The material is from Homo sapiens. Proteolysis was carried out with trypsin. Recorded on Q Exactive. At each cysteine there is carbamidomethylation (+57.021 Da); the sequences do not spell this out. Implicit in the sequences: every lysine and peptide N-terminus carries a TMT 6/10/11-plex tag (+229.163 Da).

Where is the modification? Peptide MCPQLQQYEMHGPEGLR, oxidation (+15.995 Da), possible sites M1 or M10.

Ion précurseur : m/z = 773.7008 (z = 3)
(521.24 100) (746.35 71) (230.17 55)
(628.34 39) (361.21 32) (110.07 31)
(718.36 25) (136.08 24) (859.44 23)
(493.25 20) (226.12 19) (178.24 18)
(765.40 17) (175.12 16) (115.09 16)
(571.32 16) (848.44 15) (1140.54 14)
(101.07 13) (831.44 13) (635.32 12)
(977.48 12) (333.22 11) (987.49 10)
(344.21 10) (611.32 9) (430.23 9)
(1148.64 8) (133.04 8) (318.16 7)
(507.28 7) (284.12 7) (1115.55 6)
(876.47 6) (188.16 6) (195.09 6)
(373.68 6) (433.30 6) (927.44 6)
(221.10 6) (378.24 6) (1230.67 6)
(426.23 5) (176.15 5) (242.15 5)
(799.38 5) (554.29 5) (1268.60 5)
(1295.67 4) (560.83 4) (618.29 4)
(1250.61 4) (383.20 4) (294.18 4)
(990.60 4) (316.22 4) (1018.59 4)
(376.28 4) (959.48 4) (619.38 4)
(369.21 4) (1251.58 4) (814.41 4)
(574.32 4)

M10 bears the modification, and the peptide is MCPQLQQYEM(ox)HGPEGLR. What is seen for b1 at 361.21, b2 at 521.24 and b4 at 746.35 fits M10 and does not fit M1.

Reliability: 99%
Assignments: y1 175.12, y5 571.32, y6 628.34, y7 765.40, y7²⁺ 383.20, b1 361.21, b2 521.24, b3 618.29, b4 746.35, b5 859.44, b6 987.49, b7 1115.55, y5-NH3 554.29, y6-NH3 611.32, y8-CH4SO 848.44, y9-CH4SO 977.48, y10-CH4SO 1140.54, y11-CH4SO 1268.60, a1 333.22, a2 493.25, a4 718.36, a5 831.44, internal HG 195.09, internal PQ 226.12, internal QL 242.15, internal GPE 284.12, immonium Q 101.07, immonium H 110.07, immonium C(cam) 133.04, immonium Y 136.08, tag ion 230.17